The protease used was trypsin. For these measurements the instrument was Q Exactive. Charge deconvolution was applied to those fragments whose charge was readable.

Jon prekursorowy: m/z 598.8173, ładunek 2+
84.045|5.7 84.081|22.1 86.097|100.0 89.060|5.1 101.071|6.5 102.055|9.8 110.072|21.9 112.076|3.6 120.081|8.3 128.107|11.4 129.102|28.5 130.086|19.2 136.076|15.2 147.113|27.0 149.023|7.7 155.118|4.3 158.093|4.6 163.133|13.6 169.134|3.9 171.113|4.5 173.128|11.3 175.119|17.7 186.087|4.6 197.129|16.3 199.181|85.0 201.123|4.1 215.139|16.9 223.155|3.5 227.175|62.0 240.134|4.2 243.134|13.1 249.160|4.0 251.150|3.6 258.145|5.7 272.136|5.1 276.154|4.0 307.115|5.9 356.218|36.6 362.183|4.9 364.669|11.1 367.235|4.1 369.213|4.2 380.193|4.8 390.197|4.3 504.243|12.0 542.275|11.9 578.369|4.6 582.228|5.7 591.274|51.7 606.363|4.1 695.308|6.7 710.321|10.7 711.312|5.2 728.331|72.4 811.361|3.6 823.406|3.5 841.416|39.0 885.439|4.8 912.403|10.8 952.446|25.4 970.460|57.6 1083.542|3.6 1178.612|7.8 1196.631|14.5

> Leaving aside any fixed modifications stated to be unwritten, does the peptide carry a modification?
Nope.

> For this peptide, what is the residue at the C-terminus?
K, that is, lysine.

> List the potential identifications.
LLEIHSNGGEK (firm, 99%)

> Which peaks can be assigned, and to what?
147.113 -> y1; 276.154 -> y2; 390.197 -> y4; 504.243 -> y5; 591.274 -> y6; 728.331 -> y7; 364.669 -> y7++; 841.416 -> y8; 970.460 -> y9; 1083.542 -> y10; 542.275 -> y10++; 227.175 -> b2; 356.218 -> b3; 606.363 -> b5; 129.102 -> y1-H2O; 130.086 -> y1-NH3; 258.145 -> y2-H2O; 710.321 -> y7-H2O; 711.312 -> y7-NH3; 823.406 -> y8-H2O; 952.446 -> y9-H2O; 199.181 -> a2; 578.369 -> a5; 1196.631 -> prec; 215.139 -> int(LE-CO); 223.155 -> int(IH-CO); 243.134 -> int(LE); 251.150 -> int(IH); 362.183 -> int(EIH-H2O); 380.193 -> int(EIH); 84.045 -> imm. E-H2O; 84.081 -> imm. K-NH3; 86.097 -> imm. L/I; 102.055 -> imm. E; 110.072 -> imm. H

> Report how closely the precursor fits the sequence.
The calculated value is m/z 598.8171, and the resulting error is +0.3 ppm.